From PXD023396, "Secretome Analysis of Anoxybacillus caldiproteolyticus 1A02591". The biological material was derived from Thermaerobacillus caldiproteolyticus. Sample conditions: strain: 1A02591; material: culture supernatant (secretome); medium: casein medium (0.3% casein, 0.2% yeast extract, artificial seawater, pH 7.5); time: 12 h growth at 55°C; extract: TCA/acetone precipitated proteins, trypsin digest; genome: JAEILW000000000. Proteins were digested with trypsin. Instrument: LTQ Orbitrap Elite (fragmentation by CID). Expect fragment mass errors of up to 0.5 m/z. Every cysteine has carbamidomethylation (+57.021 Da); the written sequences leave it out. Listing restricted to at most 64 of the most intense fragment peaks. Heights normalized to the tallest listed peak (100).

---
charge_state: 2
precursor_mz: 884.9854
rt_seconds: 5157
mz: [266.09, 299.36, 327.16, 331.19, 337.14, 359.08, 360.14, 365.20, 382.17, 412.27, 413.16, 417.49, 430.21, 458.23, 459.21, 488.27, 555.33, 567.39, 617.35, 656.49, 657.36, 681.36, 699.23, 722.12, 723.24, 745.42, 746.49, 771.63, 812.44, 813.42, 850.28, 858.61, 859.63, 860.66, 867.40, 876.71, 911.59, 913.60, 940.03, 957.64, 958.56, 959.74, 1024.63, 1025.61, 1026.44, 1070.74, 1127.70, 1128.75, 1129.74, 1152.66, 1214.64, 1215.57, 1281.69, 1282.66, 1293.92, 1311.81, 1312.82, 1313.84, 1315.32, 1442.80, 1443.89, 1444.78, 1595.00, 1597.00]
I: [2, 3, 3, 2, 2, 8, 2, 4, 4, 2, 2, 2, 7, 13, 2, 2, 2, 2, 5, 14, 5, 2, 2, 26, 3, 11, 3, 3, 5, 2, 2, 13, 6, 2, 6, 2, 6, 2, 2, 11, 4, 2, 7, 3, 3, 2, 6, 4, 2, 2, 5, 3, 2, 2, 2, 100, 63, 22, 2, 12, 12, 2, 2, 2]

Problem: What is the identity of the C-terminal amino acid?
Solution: Arginine (R).

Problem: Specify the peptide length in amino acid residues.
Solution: 17 residues long.

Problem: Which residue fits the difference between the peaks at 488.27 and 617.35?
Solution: Gap 129.08: glutamate (E), residue mass 129.04.

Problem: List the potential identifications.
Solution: VGAVMPSGLVIQEAELR
Reliability: 0.99

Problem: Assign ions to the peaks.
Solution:
299.36 → a4
327.16 → b4
430.21 → a5
458.23 → b5
459.21 → b5+i
488.27 → y4
555.33 → b6
617.35 → y5
656.49 → y12^2
681.36 → b8-H2O
722.12 → y13^2
745.42 → y6
746.49 → y6+i
771.63 → y14^2
812.44 → b9
813.42 → b9+i
858.61 → y7
859.63 → y7+i
911.59 → b10
957.64 → y8
958.56 → y8+i
1024.63 → b11
1025.61 → b11+i
1127.70 → y10
1128.75 → y10+i
1152.66 → b12
1214.64 → y11
1215.57 → y11+i
1281.69 → b13
1311.81 → y12
1312.82 → y12+i
1442.80 → y13
1443.89 → y13+i

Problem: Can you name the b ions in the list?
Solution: b4, b5, b6, b9, b10, b11, b12 and b13.

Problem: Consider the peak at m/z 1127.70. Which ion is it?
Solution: The m/z 1127.70 peak is y10, meaning the last 10 residues (GLVIQEAELR), charge 1+.

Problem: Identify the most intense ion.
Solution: The m/z 1311.81 peak is y12, meaning the last 12 residues (PSGLVIQEAELR), charge 1+.